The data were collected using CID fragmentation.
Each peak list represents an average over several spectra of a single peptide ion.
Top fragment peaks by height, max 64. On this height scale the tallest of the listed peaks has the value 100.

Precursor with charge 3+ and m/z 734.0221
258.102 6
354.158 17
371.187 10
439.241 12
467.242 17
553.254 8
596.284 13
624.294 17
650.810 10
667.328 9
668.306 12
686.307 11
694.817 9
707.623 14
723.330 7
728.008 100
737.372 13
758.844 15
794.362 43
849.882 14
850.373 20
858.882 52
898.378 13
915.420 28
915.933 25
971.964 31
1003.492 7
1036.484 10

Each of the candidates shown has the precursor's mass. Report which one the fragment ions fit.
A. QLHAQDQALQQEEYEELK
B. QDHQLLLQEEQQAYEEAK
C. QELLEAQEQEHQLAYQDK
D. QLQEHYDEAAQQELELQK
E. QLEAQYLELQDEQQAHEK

It is C, QELLEAQEQEHQLAYQDK.

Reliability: confident, 99%
What each peak is: 258.10 (b2), 354.16 (b3-NH3), 371.19 (b3), 467.24 (b4-NH3), 553.25 (y4), 596.28 (b5-NH3), 624.29 (y5), 668.31 (b11(2+)), 686.31 (y11-NH3(2+)), 694.82 (y11(2+)), 723.33 (b12-H2O(2+)), 728.01 (precursor-H2O(3+)), 737.37 (y6), 758.84 (y12(2+)), 794.36 (y13(2+)), 849.88 (y14-H2O(2+)), 850.37 (y14-NH3(2+)), 858.88 (y14(2+)), 915.42 (y15(2+)), 915.93 (y15(2+) isotope), 971.96 (y16(2+)), 1036.48 (y17(2+))